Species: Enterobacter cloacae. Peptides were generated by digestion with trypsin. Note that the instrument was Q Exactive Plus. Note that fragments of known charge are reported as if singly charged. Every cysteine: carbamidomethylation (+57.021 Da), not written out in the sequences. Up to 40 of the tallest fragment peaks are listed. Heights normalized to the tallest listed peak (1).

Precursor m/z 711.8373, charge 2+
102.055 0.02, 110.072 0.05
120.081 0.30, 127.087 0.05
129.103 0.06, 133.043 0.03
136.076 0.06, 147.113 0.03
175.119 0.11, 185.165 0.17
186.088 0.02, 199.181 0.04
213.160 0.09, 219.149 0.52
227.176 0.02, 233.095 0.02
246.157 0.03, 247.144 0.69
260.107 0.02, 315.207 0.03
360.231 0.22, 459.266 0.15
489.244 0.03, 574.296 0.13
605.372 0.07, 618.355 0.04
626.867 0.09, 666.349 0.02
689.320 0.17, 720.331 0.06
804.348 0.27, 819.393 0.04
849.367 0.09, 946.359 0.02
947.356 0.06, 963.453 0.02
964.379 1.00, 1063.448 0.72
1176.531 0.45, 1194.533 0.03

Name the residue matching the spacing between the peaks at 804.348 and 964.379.
The match is cysteine (C) with carbamidomethylation: gap 160.031, residue mass 160.031.

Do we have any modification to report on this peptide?
No, none.

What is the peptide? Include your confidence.
FVIVCDDDVNAR
Confidence: 0.99

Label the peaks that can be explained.
imm(F) (120.081), imm(C(cam)) (133.043), y1 (175.119), internal VI-CO (185.165), internal NA (186.088), internal VI (213.160), a2 (219.149), y2 (246.157), b2 (247.144), internal VC (260.107), b3 (360.231), y4 (459.266), y5 (574.296), y6 (689.320), y7 (804.348), y8-H2O (946.359), y8-NH3 (947.356), y8 (964.379), y9 (1063.448), y10 (1176.531)

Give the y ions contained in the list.
y1, y2, y4, y5, y6, y7, y8, y9 and y10.

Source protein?
3-octaprenyl-4-hydroxybenzoate carboxy-lyase (ubiD, A0A0M7H3M5), residues 398 to 409.

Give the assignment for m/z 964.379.
m/z 964.379 represents y8, namely the last 8 residues (CDDDVNAR), charge 1+.

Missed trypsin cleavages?
Zero.